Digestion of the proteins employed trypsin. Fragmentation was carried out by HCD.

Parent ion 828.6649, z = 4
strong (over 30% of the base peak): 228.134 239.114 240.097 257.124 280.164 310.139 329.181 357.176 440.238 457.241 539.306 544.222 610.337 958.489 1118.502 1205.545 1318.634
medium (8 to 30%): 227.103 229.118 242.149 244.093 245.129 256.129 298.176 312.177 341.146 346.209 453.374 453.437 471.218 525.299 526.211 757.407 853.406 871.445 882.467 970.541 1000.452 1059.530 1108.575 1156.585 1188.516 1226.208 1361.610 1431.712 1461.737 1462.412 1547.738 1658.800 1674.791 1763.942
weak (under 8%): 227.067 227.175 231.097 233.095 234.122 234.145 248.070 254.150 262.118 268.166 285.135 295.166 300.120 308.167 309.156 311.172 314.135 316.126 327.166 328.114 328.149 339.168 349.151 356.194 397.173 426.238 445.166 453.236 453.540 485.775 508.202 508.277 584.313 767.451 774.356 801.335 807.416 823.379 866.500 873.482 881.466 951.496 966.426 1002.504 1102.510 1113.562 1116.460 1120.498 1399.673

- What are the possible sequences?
  1. TVQQPTESEPVTINIQDLLSC(+57.02)SNFAVQHR 0.99

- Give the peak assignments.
  312.177: y2
440.238: y3
539.306: y4
610.337: y5
757.407: y6
871.445: y7
958.489: y8
1118.502: y9
1205.545: y10
1318.634: y11
1431.712: y12
1674.791: y14
1156.585: y20^2+
329.181: b3
457.241: b4
1000.452: b9
1188.516: y10-NH3
1547.738: y27-NH3^2+
311.172: b3-H2O
853.406: b8-H2O
227.103: int EP
227.175: int LL
228.134: int VQ
229.118: int DL
231.097: int TE
234.122: int NF-CO
242.149: int IQ
244.093: int QD
248.070: int SC(+57.02)
257.124: int QQ
262.118: int NF
280.164: int PVT-H2O
298.176: int PVT
309.156: int QPT-H2O
310.139: int PTE-H2O
314.135: int SEP
327.166: int QPT
328.149: int PTE
349.151: int SNF
356.194: int VQQ
357.176: int IQD
471.218: int NIQD
525.299: int PVTIN
544.222: int PTESE

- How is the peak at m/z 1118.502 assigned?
  m/z 1118.502, ion y9, the last 9 residues (CSNFAVQHR), charge 1+.

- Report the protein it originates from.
  Matrilin-2 (MATN2, O00339), residues 855 to 883.

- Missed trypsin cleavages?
  No site was missed.